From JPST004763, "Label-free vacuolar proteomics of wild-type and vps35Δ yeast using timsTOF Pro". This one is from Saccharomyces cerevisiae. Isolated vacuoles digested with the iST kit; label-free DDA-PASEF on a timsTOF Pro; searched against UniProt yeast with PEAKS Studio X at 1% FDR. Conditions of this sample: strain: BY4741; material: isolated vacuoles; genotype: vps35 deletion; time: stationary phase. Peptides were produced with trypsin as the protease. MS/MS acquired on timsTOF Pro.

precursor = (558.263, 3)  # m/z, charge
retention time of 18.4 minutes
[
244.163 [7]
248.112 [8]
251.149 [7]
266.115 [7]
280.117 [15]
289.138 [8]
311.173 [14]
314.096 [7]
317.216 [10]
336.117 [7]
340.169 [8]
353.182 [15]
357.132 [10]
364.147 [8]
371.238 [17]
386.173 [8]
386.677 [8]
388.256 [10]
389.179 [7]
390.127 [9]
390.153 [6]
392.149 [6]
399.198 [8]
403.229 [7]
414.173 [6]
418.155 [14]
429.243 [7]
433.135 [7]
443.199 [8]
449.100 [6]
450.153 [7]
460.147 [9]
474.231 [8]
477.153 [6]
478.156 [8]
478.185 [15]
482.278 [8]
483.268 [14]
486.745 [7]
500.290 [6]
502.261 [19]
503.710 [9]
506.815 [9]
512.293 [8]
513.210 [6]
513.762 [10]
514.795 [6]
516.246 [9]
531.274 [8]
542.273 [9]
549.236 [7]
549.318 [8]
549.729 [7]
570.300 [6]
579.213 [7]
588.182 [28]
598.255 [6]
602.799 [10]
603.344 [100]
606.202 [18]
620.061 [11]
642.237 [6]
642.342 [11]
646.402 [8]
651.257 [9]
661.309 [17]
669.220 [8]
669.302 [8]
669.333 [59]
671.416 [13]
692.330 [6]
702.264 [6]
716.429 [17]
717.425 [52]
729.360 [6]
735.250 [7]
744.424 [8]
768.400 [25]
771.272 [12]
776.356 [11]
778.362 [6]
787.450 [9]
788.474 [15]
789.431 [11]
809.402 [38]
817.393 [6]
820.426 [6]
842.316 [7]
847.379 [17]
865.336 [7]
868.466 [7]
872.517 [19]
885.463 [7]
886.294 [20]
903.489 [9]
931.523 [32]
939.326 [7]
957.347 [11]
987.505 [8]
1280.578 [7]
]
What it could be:
#1 EYDSEFDAISQQLK, 0.90
Monoisotopic mass: 1671.7628 Da | Backbone bonds with an ion: 4 of 13 | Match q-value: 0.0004 | Order not shown by the fragments: E1-F6, D7-A8, S10-Q11, Q12-K14
Fragment matches:
* 388.256 = y3
* 390.127 = b3-H2O
* 477.153 = b4-H2O
* 603.344 = y5
* 606.202 = b5-H2O
* 716.429 = y6
* 771.272 = b6
* 885.463 = y8-NH3
* 939.326 = b8-H2O
* 957.347 = b8